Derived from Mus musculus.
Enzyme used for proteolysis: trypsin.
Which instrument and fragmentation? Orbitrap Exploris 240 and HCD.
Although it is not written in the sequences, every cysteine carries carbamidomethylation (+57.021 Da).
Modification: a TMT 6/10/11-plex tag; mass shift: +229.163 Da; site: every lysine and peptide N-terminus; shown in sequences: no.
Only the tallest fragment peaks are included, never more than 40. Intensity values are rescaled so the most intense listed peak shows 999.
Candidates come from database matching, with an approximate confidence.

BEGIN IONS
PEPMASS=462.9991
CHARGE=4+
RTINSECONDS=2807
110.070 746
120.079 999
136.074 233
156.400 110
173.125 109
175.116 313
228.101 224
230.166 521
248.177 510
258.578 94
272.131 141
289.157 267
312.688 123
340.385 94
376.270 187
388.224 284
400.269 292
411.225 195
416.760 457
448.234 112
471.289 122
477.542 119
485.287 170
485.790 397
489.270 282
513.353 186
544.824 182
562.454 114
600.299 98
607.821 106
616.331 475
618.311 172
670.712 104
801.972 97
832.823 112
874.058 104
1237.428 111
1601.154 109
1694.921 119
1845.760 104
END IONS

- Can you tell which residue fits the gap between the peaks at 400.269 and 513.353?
  The spacing of 113.084 matches leucine or isoleucine (L/I), whose residue mass is 113.084.

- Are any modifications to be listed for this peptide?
  Negative.

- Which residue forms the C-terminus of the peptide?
  R, that is, arginine.

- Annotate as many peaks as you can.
  110.070 = Imm-H; 120.079 = Imm-F; 136.074 = Imm-Y; 175.116 = y1; 230.166 = intact tag; 272.131 = y2-NH3; 289.157 = y2; 388.224 = y3; 400.269 = b2; 411.225 = b8^3+; 416.760 = b5^2+; 485.287 = b6^2+; 489.270 = y4; 513.353 = b3; 600.299 = y5-H2O; 607.821 = b8-NH3^2+; 616.331 = b8^2+; 618.311 = y5

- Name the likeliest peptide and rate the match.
  #1 LGLYRHFDETVNR (99%)

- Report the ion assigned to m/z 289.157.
  The peak at m/z 289.157 comes from y2, that is, the last 2 residues (NR), charge 1+.

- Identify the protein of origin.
  Dolichyl-diphosphooligosaccharide--protein glycosyltransferase subunit 1 (Rpn1, Q91YQ5), residues 491 to 503.